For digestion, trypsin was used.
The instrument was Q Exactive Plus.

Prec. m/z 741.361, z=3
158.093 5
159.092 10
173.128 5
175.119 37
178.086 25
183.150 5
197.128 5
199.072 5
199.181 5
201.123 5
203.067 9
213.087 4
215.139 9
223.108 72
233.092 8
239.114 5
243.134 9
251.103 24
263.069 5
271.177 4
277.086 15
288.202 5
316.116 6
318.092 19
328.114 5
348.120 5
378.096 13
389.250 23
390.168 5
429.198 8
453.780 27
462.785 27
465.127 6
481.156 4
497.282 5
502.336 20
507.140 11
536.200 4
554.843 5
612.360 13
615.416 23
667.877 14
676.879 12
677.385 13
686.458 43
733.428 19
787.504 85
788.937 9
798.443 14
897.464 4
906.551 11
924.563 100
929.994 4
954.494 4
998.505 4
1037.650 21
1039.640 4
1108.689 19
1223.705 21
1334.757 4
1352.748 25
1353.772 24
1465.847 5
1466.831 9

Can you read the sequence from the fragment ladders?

A neutral mass of 2221.061 Da follows from the precursor at m/z 741.361 with charge 3+.

y ions read from the C-terminal end; the starting point is water plus a proton (19.018):
y1 175.119: +156.101 = R
y2 288.202: +113.083 = L/I
y3 389.250: +101.048 = T
y4 502.336: +113.086 = L/I
y5 615.416: +113.080 = L/I
y6 686.458: +71.042 = A
y7 787.504: +101.046 = T
y8 924.563: +137.059 = H
y9 1037.650: +113.087 = L/I
y10 1108.689: +71.039 = A
y11 1223.705: +115.016 = D
y12 1352.748: +129.043 = E
y13 1465.847: +113.099 = L/I
Last y -> MH+ (whole peptide): 756.22 = a gap, left open

b series, read from the N-terminus, starting from a proton (1.007):
b2 251.103: +250.096 = a gap that may be S + Y (this step gives no order)
b4 481.156: +230.053 = a mass that would fit D + D

b 481.156 plus y 1465.847 differs from the neutral mass plus two protons by 276.07 = a gap that may be E + M(+15.99) (this step gives no order)

These steps get as far as [gap 250.096][gap 230.053][gap 276.07]LEDALHTALLTLR, leaving the gaps open. I and L are not distinguished.

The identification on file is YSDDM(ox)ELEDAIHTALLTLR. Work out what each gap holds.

The gap of 250.096 is YS, calculated 250.095.
The gap of 230.053 is DD, calculated 230.054.
The gap of 276.07 is M(ox)E, calculated 276.078.
The peptide's calculated mass is 2221.057 Da.

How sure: secure, 99%
Fragment annotation:
m/z 924.563: y8
m/z 787.504: y7
m/z 223.108: a2
m/z 686.458: y6
m/z 175.119: y1
m/z 462.785: y8 2+
m/z 453.780: y8-H2O 2+
m/z 1352.748: y12
m/z 251.103: b2
m/z 389.250: y3
m/z 615.416: y5
m/z 1223.705: y11
m/z 1037.650: y9
m/z 502.336: y4
m/z 1108.689: y10
m/z 318.092: int(SDD)
m/z 733.428: y13 2+
m/z 277.086: int(M(ox)E)
m/z 667.877: y12-H2O 2+
m/z 612.360: y11 2+
m/z 378.096: int(DDM(ox))
m/z 677.385: y12 2+ isotope
m/z 676.879: y12 2+
m/z 906.551: y8-H2O
m/z 507.140: int(DDM(ox)E)
m/z 788.937: y14-H2O 2+
m/z 215.139: int(LT)
m/z 243.134: int(EL)
m/z 203.067: int(SD)
m/z 429.198: int(LEDA)
m/z 233.092: b2-H2O
m/z 316.116: int(EDA)
m/z 465.127: int(SDDM(ox))
m/z 239.114: int(HT)
m/z 263.069: int(DM(ox))
m/z 390.168: int(M(ox)EL)
m/z 348.120: b3-H2O
m/z 197.128: int(LT-H2O)
m/z 1465.847: y13
m/z 554.843: y10 2+
m/z 158.093: y1-NH3
m/z 288.202: y2
m/z 271.177: y2-NH3
m/z 481.156: b4
m/z 1334.757: y12-H2O